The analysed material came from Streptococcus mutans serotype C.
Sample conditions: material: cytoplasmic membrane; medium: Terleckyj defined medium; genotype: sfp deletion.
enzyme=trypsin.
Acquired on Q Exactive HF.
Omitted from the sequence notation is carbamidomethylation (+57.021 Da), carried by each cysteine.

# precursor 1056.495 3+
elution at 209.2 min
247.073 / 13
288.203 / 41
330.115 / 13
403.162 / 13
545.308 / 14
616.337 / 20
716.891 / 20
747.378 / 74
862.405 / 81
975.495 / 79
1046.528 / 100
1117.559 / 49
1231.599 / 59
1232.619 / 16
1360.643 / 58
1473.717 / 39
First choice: MDTYSLYAIYAAMEAIENAALDMAQEIR, highly likely
Mods: none; Calculated mass: 3166.4661 Da; Share of listed intensity explained: 95%; Cleavages seen: 12 of 27; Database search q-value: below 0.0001; Protein match: 3-oxoacyl-[acyl-carrier-protein] synthase 2 (fabF, A0AAX1K2D4); Residues: 71-98
Identified fragments:
- 247.073: b2
- 288.203: y2
- 330.115: b3-H2O
- 403.162: AAME internal
- 545.308: y4
- 616.337: y5
- 747.378: y6
- 862.405: y7
- 975.495: y8
- 1046.528: y9
- 1117.559: y10
- 1231.599: y11
- 1360.643: y12
- 1473.717: y13